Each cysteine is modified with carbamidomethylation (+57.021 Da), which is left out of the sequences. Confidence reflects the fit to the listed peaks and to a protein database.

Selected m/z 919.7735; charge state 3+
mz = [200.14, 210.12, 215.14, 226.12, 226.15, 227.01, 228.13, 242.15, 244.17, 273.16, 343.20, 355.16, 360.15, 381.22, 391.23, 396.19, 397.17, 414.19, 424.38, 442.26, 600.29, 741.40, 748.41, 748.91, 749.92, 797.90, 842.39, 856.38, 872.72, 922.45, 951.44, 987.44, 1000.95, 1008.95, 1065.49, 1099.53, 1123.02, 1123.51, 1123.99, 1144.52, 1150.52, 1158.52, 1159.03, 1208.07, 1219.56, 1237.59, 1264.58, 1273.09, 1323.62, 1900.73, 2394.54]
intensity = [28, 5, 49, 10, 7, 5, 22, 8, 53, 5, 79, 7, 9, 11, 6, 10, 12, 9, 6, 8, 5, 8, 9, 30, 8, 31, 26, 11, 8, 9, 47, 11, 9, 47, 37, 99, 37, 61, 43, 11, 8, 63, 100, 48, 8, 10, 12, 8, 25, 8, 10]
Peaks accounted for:
mz,ion
244.17,y2
381.22,y3
1099.53,y9
1323.62,y11
951.44,y16++
1008.95,y17++
1065.49,y18++
1158.52,y20++
1208.07,y21++
215.14,b2
343.20,b3
442.26,b4
226.15,y2-H2O
1219.56,y10-NH3
200.14,internal QV-CO
228.13,internal QV
242.15,internal LQ
414.19,internal QVAD
1159.03,y20++ isotope
Putative peptide: TLQVADIDGSTFWSHPFNSLCHPK (prob. 0.90)
Mods: only the fixed ones
Chemical formula: C124H181N33O37S
Mass error: -1.1 ppm
Bond coverage: 10 of 23

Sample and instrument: Species: Homo sapiens. Sample conditions: strain: K562; treatment: none (nuclear proteome); extract: nuclear extract, FASP digest; method: label-free, SAX fractionation; fraction: SAX pH 4. MS/MS fragmentation: HCD.